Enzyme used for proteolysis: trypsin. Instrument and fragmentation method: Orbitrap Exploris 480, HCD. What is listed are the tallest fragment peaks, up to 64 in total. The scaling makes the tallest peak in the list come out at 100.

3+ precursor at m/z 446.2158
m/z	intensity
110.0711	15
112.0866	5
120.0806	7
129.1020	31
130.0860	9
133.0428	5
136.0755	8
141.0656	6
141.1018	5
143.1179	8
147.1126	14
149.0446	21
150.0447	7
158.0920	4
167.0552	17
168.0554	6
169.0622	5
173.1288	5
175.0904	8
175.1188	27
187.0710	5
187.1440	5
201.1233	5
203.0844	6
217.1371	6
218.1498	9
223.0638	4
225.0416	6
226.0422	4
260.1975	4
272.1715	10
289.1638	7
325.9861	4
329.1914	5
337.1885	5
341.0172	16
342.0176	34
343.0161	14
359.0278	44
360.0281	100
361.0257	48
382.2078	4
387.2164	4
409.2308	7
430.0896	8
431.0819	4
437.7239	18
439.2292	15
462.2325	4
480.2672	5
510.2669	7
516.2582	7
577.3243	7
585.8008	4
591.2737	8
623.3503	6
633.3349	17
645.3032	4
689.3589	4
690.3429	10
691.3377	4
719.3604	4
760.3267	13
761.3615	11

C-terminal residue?
The residue is arginine (R).

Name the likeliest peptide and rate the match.
RMVEEDPAHPR [90%]

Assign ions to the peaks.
[(110.0711, "imm. H"), (112.0866, "imm. R-NH3"), (158.0920, "y1-NH3+"), (175.1188, "y1+"), (272.1715, "y2+"), (289.1638, "y5++"), (387.2164, "b3+"), (409.2308, "y3+"), (480.2672, "y4+"), (516.2582, "b4+"), (577.3243, "y5+"), (645.3032, "b5+"), (760.3267, "b6+")]

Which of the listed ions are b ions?
b3, b4, b5 and b6.

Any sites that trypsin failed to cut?
1 (after R1).